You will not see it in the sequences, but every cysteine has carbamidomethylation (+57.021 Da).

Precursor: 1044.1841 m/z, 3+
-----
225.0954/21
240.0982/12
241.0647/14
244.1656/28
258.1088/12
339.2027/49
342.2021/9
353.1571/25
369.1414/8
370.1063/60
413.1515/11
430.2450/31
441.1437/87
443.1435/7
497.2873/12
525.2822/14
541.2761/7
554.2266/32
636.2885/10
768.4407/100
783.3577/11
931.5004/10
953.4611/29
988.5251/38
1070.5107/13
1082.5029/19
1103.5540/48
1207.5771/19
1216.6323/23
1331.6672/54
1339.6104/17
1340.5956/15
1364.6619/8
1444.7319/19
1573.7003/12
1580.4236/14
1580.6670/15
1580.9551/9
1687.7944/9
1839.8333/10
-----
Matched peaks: 244.1656 = y2, 430.2450 = y3, 768.4407 = y6, 931.5004 = y7, 988.5251 = y8, 1103.5540 = y9, 1216.6323 = y10, 1331.6672 = y11, 1444.7319 = y12, 225.0954 = b2, 353.1571 = b3, 636.2885 = b5, 783.3577 = b6, 953.4611 = b8, 1082.5029 = b9, 1339.6104 = b11, 1573.7003 = b13, 541.2761 = y4-NH3, 240.0982 = int EQ-H2O, 258.1088 = int EQ, 339.2027 = int PLQ, 342.2021 = int LLD, 525.2822 = int PLQW
Match: SHQPWFGIEQEYALLDIDGYPLQWPK [firm]
Mods: none
Chemical formula: C149H208N34O41
Theoretical neutral mass: 3129.5236 Da
Precursor error: +2.2 ppm
Matched intensity: 64%
Bonds covered: 17 of 25
Protein's organism: Schistosoma mansoni
Precursor neutral mass: 3129.530 Da
Order not fixed by the main ion series: S1-H2, P4-W5, G7-I8, Q10-E11, Y12-A13, P21-Q23, P25-K26

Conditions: The sample comes from Schistosoma mansoni. The digest was prepared with trypsin.